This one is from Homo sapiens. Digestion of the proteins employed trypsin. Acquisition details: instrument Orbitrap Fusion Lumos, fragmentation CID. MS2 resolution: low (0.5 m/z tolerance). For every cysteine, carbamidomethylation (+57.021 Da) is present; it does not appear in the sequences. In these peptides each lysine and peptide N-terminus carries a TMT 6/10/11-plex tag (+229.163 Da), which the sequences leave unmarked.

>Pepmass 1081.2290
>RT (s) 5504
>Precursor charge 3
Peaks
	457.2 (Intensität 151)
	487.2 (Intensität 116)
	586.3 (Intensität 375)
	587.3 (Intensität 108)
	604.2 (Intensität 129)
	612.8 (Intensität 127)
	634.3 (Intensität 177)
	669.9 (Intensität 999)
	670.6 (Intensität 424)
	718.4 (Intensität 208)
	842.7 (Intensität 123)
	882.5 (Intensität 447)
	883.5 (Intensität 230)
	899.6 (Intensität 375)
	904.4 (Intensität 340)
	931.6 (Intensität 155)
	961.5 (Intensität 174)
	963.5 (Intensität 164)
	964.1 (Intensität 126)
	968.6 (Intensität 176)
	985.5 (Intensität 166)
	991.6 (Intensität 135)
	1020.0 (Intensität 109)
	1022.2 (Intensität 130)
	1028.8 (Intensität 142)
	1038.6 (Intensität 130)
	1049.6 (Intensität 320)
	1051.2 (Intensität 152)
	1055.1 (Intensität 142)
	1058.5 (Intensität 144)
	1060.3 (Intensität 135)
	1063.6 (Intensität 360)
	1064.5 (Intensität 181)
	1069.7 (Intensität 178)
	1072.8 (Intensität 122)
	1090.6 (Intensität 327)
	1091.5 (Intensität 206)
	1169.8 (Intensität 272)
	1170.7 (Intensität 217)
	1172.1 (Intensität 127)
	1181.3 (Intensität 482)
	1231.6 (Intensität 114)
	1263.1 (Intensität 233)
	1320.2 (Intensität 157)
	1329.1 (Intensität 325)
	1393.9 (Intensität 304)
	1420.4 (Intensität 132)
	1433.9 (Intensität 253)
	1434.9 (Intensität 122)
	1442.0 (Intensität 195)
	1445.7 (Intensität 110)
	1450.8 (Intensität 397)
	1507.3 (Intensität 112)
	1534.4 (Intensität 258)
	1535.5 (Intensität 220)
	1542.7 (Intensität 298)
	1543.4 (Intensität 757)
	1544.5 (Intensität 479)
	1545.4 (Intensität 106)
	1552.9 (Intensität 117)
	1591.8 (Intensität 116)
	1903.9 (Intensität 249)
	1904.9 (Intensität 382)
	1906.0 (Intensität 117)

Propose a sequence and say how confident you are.
LNFNGEGEPEELMVDNWRPAQPLK (confident)

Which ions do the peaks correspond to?
y3+ at 586.3; y6+ at 882.5; y7+ at 1038.6; y8++ at 612.8; y9++ at 669.9; y11+ at 1552.9; y12++ at 842.7; y14++ at 963.5; y18++ at 1169.8; y20++ at 1263.1; b2+ at 457.2; b3+ at 604.2; b4+ at 718.4; b6+ at 904.4; b7+ at 961.5; b8+ at 1090.6; b11+ at 1445.7; b15+ at 1903.9; b21++ at 1329.1; b23++ at 1433.9; y6+ iso1 at 883.5; b8+ iso1 at 1091.5

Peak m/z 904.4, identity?
For m/z 904.4, the assignment is b6+: the first 6 residues (LNFNGE), charge 1+.

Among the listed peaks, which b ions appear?
b2, b3, b4, b6, b7, b8, b11, b15, b21 and b23.

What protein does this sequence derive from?
Carbonic anhydrase 2 (CA2, P00918), residues 228 to 251.

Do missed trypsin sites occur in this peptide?
No missed cleavages.